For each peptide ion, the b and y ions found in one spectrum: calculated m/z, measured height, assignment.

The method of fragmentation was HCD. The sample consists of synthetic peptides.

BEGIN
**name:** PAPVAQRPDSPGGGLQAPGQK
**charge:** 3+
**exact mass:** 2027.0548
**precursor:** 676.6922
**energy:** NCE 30
| Mass | Intensity [%] | ion |
| ---: | ---: | ---: |
| 147.113 | 7 | y1 |
| 169.097 | 34 | b2 |
| 266.150 | 3 | b3 |
| 275.171 | 2 | y2 |
| 332.193 | 3 | y3 |
| 365.218 | 2 | b4 |
| 429.246 | 34 | y4 |
| 500.283 | 11 | y5 |
| 505.275 | 11 | y11^2+ |
| 510.267 | 1 | b10^2+ |
| 548.791 | 3 | y12^2+ |
| 606.304 | 2 | y13^2+ |
| 628.341 | 5 | y6 |
| 654.831 | 2 | y14^2+ |
| 732.881 | 6 | y15^2+ |
| 796.911 | 8 | y16^2+ |
| 798.447 | 2 | y8 |
| 800.416 | 3 | b17^2+ |
| 832.429 | 60 | y17^2+ |
| 855.468 | 3 | y9 |
| 881.963 | 24 | y18^2+ |
| 912.490 | 5 | y10 |
| 930.490 | 100 | y19^2+ |
| 941.482 | 6 | b20^2+ |
| 966.008 | 14 | y20^2+ |
| 1009.543 | 5 | y11 |
| 1019.527 | 2 | b10 |
| 1096.575 | 7 | y12 |
| 1308.654 | 2 | y14 |
END

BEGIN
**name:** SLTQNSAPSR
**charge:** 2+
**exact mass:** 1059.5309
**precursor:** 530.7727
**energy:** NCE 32
| Mass | Intensity [%] | ion |
| ---: | ---: | ---: |
| 175.119 | 5 | y1 |
| 201.123 | 44 | b2 |
| 262.151 | 4 | y2 |
| 302.171 | 12 | b3 |
| 316.162 | 1 | y6^2+ |
| 359.204 | 50 | y3 |
| 380.191 | 7 | y7^2+ |
| 430.241 | 29 | y4 |
| 430.715 | 17 | y8^2+ |
| 487.257 | 2 | y9^2+ |
| 517.273 | 45 | y5 |
| 544.273 | 2 | b5 |
| 631.305 | 100 | b6 |
| 631.316 | 100 | y6 |
| 759.374 | 38 | y7 |
| 799.394 | 2 | b8 |
| 860.422 | 62 | y8 |
END

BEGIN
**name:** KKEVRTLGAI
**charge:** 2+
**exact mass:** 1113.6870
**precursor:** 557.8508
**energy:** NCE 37
| Mass | Intensity [%] | ion |
| ---: | ---: | ---: |
| 132.102 | 14 | y1 |
| 203.139 | 5 | y2 |
| 257.197 | 4 | b2 |
| 386.240 | 2 | b3 |
| 428.274 | 4 | b7^2+ |
| 456.785 | 4 | b8^2+ |
| 492.303 | 9 | b9^2+ |
| 493.803 | 9 | y9^2+ |
| 630.393 | 10 | y6 |
| 729.462 | 36 | y7 |
| 742.457 | 2 | b6 |
| 858.504 | 100 | y8 |
| 912.562 | 6 | b8 |
| 983.600 | 7 | b9 |
| 986.599 | 81 | y9 |
END

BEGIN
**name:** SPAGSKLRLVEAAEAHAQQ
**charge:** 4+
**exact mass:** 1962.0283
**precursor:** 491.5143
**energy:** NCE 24
| Mass | Intensity [%] | ion |
| ---: | ---: | ---: |
| 147.076 | 16 | y1 |
| 185.092 | 3 | b2 |
| 256.129 | 2 | b3 |
| 313.151 | 1 | b4 |
| 337.210 | 1 | b10^3+ |
| 342.159 | 1 | y6^2+ |
| 346.172 | 1 | y3 |
| 377.678 | 1 | y7^2+ |
| 380.224 | 5 | b11^3+ |
| 399.235 | 1 | b8^2+ |
| 400.183 | 1 | b5 |
| 403.903 | 12 | b12^3+ |
| 427.582 | 6 | b13^3+ |
| 455.777 | 1 | b9^2+ |
| 470.596 | 3 | b14^3+ |
| 479.260 | 1 | y13^3+ |
| 494.275 | 1 | b15^3+ |
| 505.311 | 4 | b10^2+ |
| 539.962 | 12 | b16^3+ |
| 550.969 | 1 | y15^3+ |
| 554.268 | 5 | y5 |
| 563.641 | 18 | b17^3+ |
| 569.833 | 19 | b11^2+ |
| 569.976 | 3 | y16^3+ |
| 593.655 | 3 | y17^3+ |
| 605.351 | 63 | b12^2+ |
| 606.327 | 100 | b18^3+ |
| 626.006 | 1 | y18^3+ |
| 640.870 | 22 | b13^2+ |
| 641.362 | 15 | b7 |
| 683.311 | 6 | y6 |
| 705.391 | 4 | b14^2+ |
| 740.910 | 3 | b15^2+ |
| 754.348 | 1 | y7 |
| 809.439 | 1 | b16^2+ |
| 844.958 | 3 | b17^2+ |
END

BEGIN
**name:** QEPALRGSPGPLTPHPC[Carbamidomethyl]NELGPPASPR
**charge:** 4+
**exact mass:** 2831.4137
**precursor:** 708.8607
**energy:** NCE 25
| Mass | Intensity [%] | ion |
| ---: | ---: | ---: |
| 175.119 | 1 | y1 |
| 258.108 | 44 | b2 |
| 264.150 | 4 | y5^2+ |
| 272.172 | 2 | y2 |
| 312.677 | 56 | y6^2+ |
| 341.188 | 11 | y7^2+ |
| 355.161 | 1 | b3 |
| 359.204 | 2 | y3 |
| 420.222 | 2 | b8^2+ |
| 430.241 | 2 | y4 |
| 497.259 | 1 | b10^2+ |
| 510.249 | 1 | y14^3+ |
| 513.607 | 1 | b15^3+ |
| 527.294 | 36 | y5 |
| 613.977 | 7 | y17^3+ |
| 624.346 | 19 | y6 |
| 637.316 | 1 | b18^3+ |
| 647.814 | 23 | y12^2+ |
| 665.335 | 14 | y19^3+ |
| 681.368 | 29 | y7 |
| 694.346 | 1 | y20^3+ |
| 716.344 | 1 | y13^2+ |
| 752.405 | 1 | b7 |
| 764.870 | 6 | y14^2+ |
| 765.387 | 6 | y22^3+ |
| 769.907 | 3 | b15^2+ |
| 794.452 | 4 | y8 |
| 803.081 | 2 | y23^3+ |
| 815.394 | 4 | y15^2+ |
| 826.761 | 2 | y24^3+ |
| 839.437 | 1 | b8 |
| 859.111 | 100 | y25^3+ |
| 871.936 | 2 | y16^2+ |
| 886.775 | 1 | b26^3+ |
| 902.126 | 2 | y26^3+ |
| 920.462 | 5 | y17^2+ |
| 948.973 | 3 | y18^2+ |
| 993.511 | 1 | b10 |
| 997.499 | 5 | y19^2+ |
| 1037.537 | 1 | y10 |
| 1069.526 | 2 | y21^2+ |
| 1105.045 | 2 | b21^2+ |
| 1294.621 | 2 | y12 |
END

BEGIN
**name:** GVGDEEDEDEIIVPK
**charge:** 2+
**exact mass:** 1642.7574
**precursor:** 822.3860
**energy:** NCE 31
| Mass | Intensity [%] | ion |
| ---: | ---: | ---: |
| 147.113 | 12 | y1 |
| 157.097 | 18 | b2 |
| 214.119 | 7 | b3 |
| 244.166 | 100 | y2 |
| 329.146 | 9 | b4 |
| 343.234 | 35 | y3 |
| 456.318 | 8 | y4 |
| 569.402 | 4 | y5 |
| 587.231 | 2 | b6 |
| 698.445 | 3 | y6 |
| 942.514 | 8 | y8 |
| 1057.541 | 17 | y9 |
| 1186.584 | 12 | y10 |
| 1188.454 | 6 | b11 |
| 1301.538 | 3 | b12 |
| 1315.626 | 6 | y11 |
| 1487.675 | 9 | y13 |
END

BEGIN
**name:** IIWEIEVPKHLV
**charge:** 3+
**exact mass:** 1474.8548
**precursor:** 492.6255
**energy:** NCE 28
| Mass | Intensity [%] | ion |
| ---: | ---: | ---: |
| 118.086 | 5 | y1 |
| 227.175 | 34 | b2 |
| 231.170 | 10 | y2 |
| 297.192 | 5 | y5^2+ |
| 346.726 | 3 | y6^2+ |
| 368.229 | 18 | y3 |
| 411.248 | 2 | y7^2+ |
| 467.790 | 19 | y8^2+ |
| 496.324 | 2 | y4 |
| 532.311 | 16 | y9^2+ |
| 542.297 | 5 | b4 |
| 593.377 | 76 | y5 |
| 623.353 | 2 | b10^2+ |
| 625.351 | 100 | y10^2+ |
| 681.893 | 21 | y11^2+ |
| 692.445 | 24 | y6 |
| 784.424 | 2 | b6 |
| 821.488 | 27 | y7 |
| 934.572 | 51 | y8 |
| 1063.615 | 21 | y9 |
END

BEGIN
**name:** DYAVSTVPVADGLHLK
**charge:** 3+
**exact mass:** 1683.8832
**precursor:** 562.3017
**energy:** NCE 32
| Mass | Intensity [%] | ion |
| ---: | ---: | ---: |
| 147.113 | 10 | y1 |
| 260.197 | 12 | y2 |
| 279.098 | 68 | b2 |
| 350.135 | 46 | b3 |
| 377.216 | 2 | y7^2+ |
| 397.256 | 9 | y3 |
| 426.751 | 1 | y8^2+ |
| 449.203 | 9 | b4 |
| 475.277 | 75 | y9^2+ |
| 510.340 | 1 | y4 |
| 524.811 | 7 | y10^2+ |
| 567.361 | 15 | y5 |
| 575.335 | 1 | y11^2+ |
| 618.851 | 2 | y12^2+ |
| 637.283 | 1 | b6 |
| 668.385 | 1 | y13^2+ |
| 682.388 | 9 | y6 |
| 753.425 | 30 | y7 |
| 785.435 | 1 | y15^2+ |
| 852.494 | 10 | y8 |
| 949.547 | 100 | y9 |
| 1048.615 | 4 | y10 |
| 1149.663 | 2 | y11 |
| 1236.695 | 3 | y12 |
END

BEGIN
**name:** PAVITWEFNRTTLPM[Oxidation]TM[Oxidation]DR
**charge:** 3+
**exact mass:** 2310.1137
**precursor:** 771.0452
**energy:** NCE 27
| Mass | Intensity [%] | ion |
| ---: | ---: | ---: |
| 169.097 | 100 | b2 |
| 175.119 | 21 | y1 |
| 268.166 | 91 | b3 |
| 381.250 | 21 | b4 |
| 391.662 | 18 | y6^2+ |
| 482.297 | 8 | b5 |
| 627.302 | 15 | y10^2+ |
| 684.324 | 12 | y11^2+ |
| 757.858 | 10 | y12^2+ |
| 782.317 | 15 | y6 |
| 822.379 | 16 | y13^2+ |
| 915.419 | 27 | y14^2+ |
| 965.943 | 69 | y15^2+ |
| 1022.485 | 51 | y16^2+ |
| 1072.019 | 30 | y17^2+ |
END

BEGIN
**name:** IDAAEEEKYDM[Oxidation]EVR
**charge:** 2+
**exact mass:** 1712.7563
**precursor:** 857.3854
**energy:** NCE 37
| Mass | Intensity [%] | ion |
| ---: | ---: | ---: |
| 175.119 | 28 | y1 |
| 229.118 | 100 | b2 |
| 274.187 | 61 | y2 |
| 300.155 | 81 | b3 |
| 371.193 | 13 | b4 |
| 403.230 | 8 | y3 |
| 478.729 | 6 | y7^2+ |
| 500.235 | 7 | b5 |
| 550.265 | 16 | y4 |
| 665.292 | 17 | y5 |
| 707.811 | 8 | y11^2+ |
| 828.356 | 27 | y6 |
| 956.451 | 23 | y7 |
| 1085.493 | 17 | y8 |
| 1214.536 | 13 | y9 |
| 1343.578 | 10 | y10 |
END

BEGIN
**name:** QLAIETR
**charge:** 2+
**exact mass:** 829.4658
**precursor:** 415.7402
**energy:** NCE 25
| Mass | Intensity [%] | ion |
| ---: | ---: | ---: |
| 175.119 | 5 | y1 |
| 242.150 | 10 | b2 |
| 259.650 | 9 | y4^2+ |
| 276.167 | 42 | y2 |
| 295.169 | 8 | y5^2+ |
| 313.187 | 5 | b3 |
| 351.711 | 1 | y6^2+ |
| 405.209 | 100 | y3 |
| 426.271 | 1 | b4 |
| 518.293 | 40 | y4 |
| 555.314 | 1 | b5 |
| 589.330 | 98 | y5 |
| 656.361 | 1 | b6 |
| 702.414 | 7 | y6 |
END

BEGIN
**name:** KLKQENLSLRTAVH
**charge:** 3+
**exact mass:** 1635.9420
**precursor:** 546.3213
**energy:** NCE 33
| Mass | Intensity [%] | ion |
| ---: | ---: | ---: |
| 156.077 | 100 | y1 |
| 242.186 | 9 | b2 |
| 255.145 | 6 | y2 |
| 292.169 | 1 | y5^2+ |
| 326.182 | 1 | y3 |
| 348.711 | 1 | y6^2+ |
| 392.227 | 1 | y7^2+ |
| 427.230 | 2 | y4 |
| 448.769 | 1 | y8^2+ |
| 498.340 | 1 | b4 |
| 505.791 | 2 | y9^2+ |
| 570.312 | 4 | y10^2+ |
| 583.331 | 2 | y5 |
| 605.867 | 1 | b10^2+ |
| 634.341 | 6 | y11^2+ |
| 656.391 | 1 | b11^2+ |
| 691.909 | 10 | b12^2+ |
| 696.415 | 3 | y6 |
| 698.389 | 14 | y12^2+ |
| 741.444 | 12 | b13^2+ |
| 754.931 | 6 | y13^2+ |
| 783.447 | 6 | y7 |
| 896.531 | 2 | y8 |
| 1010.574 | 3 | y9 |
| 1139.617 | 3 | y10 |
| 1267.675 | 1 | y11 |
END

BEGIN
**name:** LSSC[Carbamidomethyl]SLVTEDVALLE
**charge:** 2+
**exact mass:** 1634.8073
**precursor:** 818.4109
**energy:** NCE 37
| Mass | Intensity [%] | ion |
| ---: | ---: | ---: |
| 148.060 | 58 | y1 |
| 201.123 | 30 | b2 |
| 261.145 | 100 | y2 |
| 448.186 | 11 | b4 |
| 535.218 | 20 | b5 |
| 648.302 | 31 | b6 |
| 747.371 | 52 | b7 |
| 1092.488 | 78 | b10 |
END

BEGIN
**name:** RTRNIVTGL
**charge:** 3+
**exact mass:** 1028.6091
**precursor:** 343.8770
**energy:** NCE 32
| Mass | Intensity [%] | ion |
| ---: | ---: | ---: |
| 132.102 | 64 | y1 |
| 189.123 | 27 | y2 |
| 207.632 | 15 | b3^2+ |
| 258.156 | 2 | b2 |
| 264.654 | 100 | b4^2+ |
| 290.171 | 11 | y3 |
| 321.196 | 63 | b5^2+ |
| 370.730 | 27 | b6^2+ |
| 414.257 | 13 | b3 |
| 421.254 | 29 | b7^2+ |
| 449.764 | 46 | b8^2+ |
| 528.300 | 4 | b4 |
| 641.384 | 9 | b5 |
| 740.453 | 3 | b6 |
END